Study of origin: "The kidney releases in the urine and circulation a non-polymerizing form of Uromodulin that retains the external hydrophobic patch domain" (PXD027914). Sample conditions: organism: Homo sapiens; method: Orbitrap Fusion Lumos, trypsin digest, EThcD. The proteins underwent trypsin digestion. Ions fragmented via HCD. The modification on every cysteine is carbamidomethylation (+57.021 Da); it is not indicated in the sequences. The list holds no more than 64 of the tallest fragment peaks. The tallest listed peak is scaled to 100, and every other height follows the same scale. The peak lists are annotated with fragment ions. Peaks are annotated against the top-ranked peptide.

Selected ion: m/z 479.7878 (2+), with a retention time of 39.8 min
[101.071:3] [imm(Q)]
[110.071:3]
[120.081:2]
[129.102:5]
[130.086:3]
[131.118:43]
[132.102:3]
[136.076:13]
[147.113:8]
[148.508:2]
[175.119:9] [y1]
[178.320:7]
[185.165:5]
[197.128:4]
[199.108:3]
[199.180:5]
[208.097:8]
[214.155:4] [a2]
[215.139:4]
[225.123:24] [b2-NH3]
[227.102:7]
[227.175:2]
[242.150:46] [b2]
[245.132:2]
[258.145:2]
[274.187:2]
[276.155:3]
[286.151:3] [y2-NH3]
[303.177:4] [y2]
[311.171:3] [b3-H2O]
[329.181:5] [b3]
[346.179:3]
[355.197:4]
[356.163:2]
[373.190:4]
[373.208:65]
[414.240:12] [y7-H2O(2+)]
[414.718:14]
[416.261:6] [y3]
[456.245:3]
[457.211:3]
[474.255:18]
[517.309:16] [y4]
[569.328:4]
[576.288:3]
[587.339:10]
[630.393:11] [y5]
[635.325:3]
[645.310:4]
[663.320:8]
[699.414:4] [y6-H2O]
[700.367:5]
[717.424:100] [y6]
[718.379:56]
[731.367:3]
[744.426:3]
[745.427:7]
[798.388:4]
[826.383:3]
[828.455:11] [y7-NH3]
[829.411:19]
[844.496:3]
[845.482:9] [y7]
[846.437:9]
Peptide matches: {"LQSLTLQR": 0.99}
Mods: none; Molecular formula: C41H75N13O13; Explained intensity: 40%; Cleavages seen: 7 of 7; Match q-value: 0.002; Observed mass: 957.561 Da
Likely co-fragmented peptide: LQMLTPEK [z=2] - y1 147.113, y2 276.155, b3 373.190, y3 373.208, y4 474.255, y5 587.339, y6 718.379, y7 846.437